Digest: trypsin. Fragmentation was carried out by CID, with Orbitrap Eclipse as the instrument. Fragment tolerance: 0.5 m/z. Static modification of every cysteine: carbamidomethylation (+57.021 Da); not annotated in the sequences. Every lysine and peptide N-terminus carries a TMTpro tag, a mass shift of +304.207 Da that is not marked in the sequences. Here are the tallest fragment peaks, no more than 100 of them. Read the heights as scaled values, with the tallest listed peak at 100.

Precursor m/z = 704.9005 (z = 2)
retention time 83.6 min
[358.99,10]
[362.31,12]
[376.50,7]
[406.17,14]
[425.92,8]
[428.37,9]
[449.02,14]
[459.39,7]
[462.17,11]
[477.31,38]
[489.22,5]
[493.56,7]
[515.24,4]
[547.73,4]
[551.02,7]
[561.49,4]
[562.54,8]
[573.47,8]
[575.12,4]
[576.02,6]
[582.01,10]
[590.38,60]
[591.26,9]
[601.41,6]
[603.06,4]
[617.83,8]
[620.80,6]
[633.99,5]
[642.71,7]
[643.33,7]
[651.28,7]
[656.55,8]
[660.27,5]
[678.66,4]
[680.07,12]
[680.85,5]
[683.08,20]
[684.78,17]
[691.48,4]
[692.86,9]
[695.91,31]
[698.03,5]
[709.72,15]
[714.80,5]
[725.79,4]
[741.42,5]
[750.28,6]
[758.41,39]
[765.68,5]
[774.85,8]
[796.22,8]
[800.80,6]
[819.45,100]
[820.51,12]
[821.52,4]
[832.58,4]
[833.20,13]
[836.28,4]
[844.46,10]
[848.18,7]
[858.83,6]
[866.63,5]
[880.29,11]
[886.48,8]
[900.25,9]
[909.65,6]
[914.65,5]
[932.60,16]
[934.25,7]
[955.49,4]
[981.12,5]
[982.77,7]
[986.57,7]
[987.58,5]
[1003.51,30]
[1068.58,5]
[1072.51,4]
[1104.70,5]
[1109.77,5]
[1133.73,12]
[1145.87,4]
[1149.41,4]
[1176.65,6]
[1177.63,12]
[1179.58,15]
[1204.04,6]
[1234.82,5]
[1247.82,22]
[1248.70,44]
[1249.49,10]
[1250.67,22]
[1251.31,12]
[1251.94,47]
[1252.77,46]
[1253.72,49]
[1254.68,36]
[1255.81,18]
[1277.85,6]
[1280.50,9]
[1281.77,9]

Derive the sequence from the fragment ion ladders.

Precursor m/z = 704.9005, charge = 2+, neutral mass = 1407.786 Da.

Starting from water plus a proton (19.018), the y series reads from the C-terminus:
y(n) 651.28: +632.26 = residues left unassigned
y(n) 819.45: +168.17 = tentatively A + P, order unknown
y(n) 932.60: +113.15 = L/I
y(n) 1003.51: +70.91 = A
Mass difference, last y ion to MH+: 405.28 = T with the terminal +304.21

b ladder, starting at 1.007 for a proton, read from the N-terminus:
b2 477.31: +476.30 = tentatively A + T, or D + G, after taking off the terminal +304.21, order unknown
b3 590.38: +113.07 = L/I
b5 758.41: +168.03 = tentatively A + P, order unknown
b7 986.57: +228.16 = tentatively D + L/I, or E + V, or M + P, or N + N, order unknown
b8 1133.73: +147.16 = F
b9 1234.82: +101.09 = T
Last b ion to whole peptide (MH+, less water): 155.96 = R

Putting the steps together: TAL{168.03}{228.16}FTR. This is not a full sequence. L = Leu or Ile.

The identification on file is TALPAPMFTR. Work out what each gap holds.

168.03 = PA (calculated 168.090)
228.16 = PM (calculated 228.093)
Total: 1407.787 Da calculated, 1407.786 Da from the precursor.

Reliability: almost certain, 99%
Assigned peaks:
| m/z | ion |
|---|---|
| 651.28 | y5 |
| 819.45 | y7 +PA |
| 932.60 | y8 +L |
| 1003.51 | y9 +A |
| 477.31 | b2 +TA |
| 590.38 | b3 +L |
| 758.41 | b5 +PA |
| 986.57 | b7 +PM |
| 1133.73 | b8 +F |
| 1234.82 | b9 +T |
| 459.39 | b2-H2O |
| 406.17 | b1 or y3-NH3 |
| 695.91 | precursor-H2O²⁺ |
| 591.26 | b3 isotope |
| 820.51 | y7 isotope |
| 987.58 | b7 isotope |